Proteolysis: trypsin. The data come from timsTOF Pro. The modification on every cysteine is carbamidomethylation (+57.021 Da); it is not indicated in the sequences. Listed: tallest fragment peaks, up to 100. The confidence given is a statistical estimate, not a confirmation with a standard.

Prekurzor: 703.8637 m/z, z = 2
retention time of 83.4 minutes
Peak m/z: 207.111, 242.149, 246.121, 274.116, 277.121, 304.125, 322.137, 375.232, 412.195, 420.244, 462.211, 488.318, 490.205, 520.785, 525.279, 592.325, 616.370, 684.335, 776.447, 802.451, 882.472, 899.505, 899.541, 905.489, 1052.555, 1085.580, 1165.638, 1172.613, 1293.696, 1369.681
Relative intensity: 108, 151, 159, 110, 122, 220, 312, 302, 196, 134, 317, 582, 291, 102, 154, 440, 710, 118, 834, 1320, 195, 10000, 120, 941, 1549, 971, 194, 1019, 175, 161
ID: AYSWPWQISLR (prob. 99%)
Formula: C68H95N17O16
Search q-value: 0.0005
From protein: Plasminogen (plg, A0A8C9ZS97)
Residues: 584-594
Observed mass: 1405.713 Da
Order not shown by the fragments: A1-Y2, S9-R11
Ions assigned:
207.111  a2
246.121  int. SW-CO
274.116  int. SW
304.125  b3-H2O
322.137  b3
375.232  y3
412.195  int. PWQ
488.318  y4
490.205  b4-H2O
525.279  int. PWQI
616.370  y5
802.451  y6
882.472  y7-NH3
899.505  y7
1085.580  y8
1172.613  y9
Apparently also in the isolation window: LGAIFEAITASVSK (2+), giving b3 242.149, y4 420.244, y6 592.325, y8 776.447, y9 905.489, y10 1052.555, y11 1165.638, y13 1293.696